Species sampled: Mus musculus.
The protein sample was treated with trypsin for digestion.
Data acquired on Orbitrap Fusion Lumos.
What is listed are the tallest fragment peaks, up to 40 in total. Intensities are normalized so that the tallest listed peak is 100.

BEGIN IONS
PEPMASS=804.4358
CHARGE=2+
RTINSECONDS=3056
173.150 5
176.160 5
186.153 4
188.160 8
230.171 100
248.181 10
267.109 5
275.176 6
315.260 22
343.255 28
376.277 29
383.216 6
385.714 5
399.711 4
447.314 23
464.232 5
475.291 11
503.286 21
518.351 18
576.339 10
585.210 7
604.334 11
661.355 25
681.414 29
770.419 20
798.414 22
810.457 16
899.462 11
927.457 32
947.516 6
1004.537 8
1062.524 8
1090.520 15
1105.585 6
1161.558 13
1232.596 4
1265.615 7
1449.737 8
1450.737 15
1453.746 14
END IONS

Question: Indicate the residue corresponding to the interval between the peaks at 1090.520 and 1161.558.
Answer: The residue matching the gap of 71.038 is alanine (A), residue mass 71.037.

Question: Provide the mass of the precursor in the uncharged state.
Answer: Computed: 1606.857 Da. Method: (m/z − 1.00728) × 2.

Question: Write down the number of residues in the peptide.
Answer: 10 amino acid residues.

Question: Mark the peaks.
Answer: 376.277 -> y1+ +K[TMT6plex]; 447.314 -> y2+ +A; 518.351 -> y3+ +A; 681.414 -> y4+ +Y; 810.457 -> y5+ +E; 947.516 -> y6+ +H; 1004.537 -> y7+ +G; 1105.585 -> y8+ +T; 1265.615 -> y9+ +C[Carbamidomethyl]; 343.255 -> b1+ +[TMT6plex]-L; 503.286 -> b2+ +C[Carbamidomethyl]; 604.334 -> b3+ +T; 661.355 -> b4+ +G; 798.414 -> b5+ +H; 399.711 -> b5++; 927.457 -> b6+ +E; 464.232 -> b6++; 1090.520 -> b7+ +Y; 1161.558 -> b8+ +A; 1232.596 -> b9+ +A; 315.260 -> a1+; 475.291 -> a2+; 576.339 -> a3+; 770.419 -> a5+; 899.462 -> a6+; 1062.524 -> a7+; 267.109 -> HE internal; 230.171 -> whole tag

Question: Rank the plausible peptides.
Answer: [TMT6plex]-LC[Carbamidomethyl]TGHEYAAK[TMT6plex] [confident, 99%]

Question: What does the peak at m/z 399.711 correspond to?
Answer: m/z 399.711: b5++, the first 5 residues (LCTGH), charge 2+.

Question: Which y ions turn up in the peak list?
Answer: y1, y2, y3, y4, y5, y6, y7, y8 and y9.